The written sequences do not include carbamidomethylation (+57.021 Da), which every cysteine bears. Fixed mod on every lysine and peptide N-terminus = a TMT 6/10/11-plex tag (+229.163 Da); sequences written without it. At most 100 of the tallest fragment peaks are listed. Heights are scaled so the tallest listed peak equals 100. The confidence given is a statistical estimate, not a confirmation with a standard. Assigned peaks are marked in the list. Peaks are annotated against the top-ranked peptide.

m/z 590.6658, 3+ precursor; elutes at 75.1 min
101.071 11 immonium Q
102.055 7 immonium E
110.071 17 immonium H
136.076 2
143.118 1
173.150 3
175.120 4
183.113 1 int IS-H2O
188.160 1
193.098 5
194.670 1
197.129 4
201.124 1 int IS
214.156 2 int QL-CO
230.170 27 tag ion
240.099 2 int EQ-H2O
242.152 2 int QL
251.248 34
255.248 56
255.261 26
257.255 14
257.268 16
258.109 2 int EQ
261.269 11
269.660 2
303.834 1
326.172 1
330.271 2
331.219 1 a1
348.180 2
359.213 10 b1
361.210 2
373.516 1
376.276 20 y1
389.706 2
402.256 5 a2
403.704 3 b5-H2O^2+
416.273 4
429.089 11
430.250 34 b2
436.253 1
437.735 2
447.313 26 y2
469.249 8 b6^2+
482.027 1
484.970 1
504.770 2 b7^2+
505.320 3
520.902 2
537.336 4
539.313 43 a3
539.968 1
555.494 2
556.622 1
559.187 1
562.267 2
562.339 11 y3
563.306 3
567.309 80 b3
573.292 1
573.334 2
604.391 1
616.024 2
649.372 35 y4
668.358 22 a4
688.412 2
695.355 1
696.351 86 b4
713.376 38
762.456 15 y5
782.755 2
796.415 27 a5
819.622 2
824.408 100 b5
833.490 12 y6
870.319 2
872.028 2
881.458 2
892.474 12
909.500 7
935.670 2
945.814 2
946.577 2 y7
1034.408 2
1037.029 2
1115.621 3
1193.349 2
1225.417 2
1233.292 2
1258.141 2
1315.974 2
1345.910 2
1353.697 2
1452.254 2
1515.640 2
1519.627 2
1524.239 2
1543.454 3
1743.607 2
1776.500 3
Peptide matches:
1) EAHEQLAISDAK | secure
Elemental formula: C71[13C]8H130N18[15N]2O25; Monoisotopic mass: 1768.9725 Da; Precursor error: +1.7 ppm; Matched intensity: 64%

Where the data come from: Material from Cyprinodon variegatus was analysed. Conditions of this sample: run type: fraction series; material: liver; sex: male; TMT mix: 5 ethinyl estradiol 100 ng/L pools and 5 solvent control (DMSO) pools; time: 7 days exposure. The proteins had been digested by trypsin. Source instrument: LTQ Orbitrap Elite.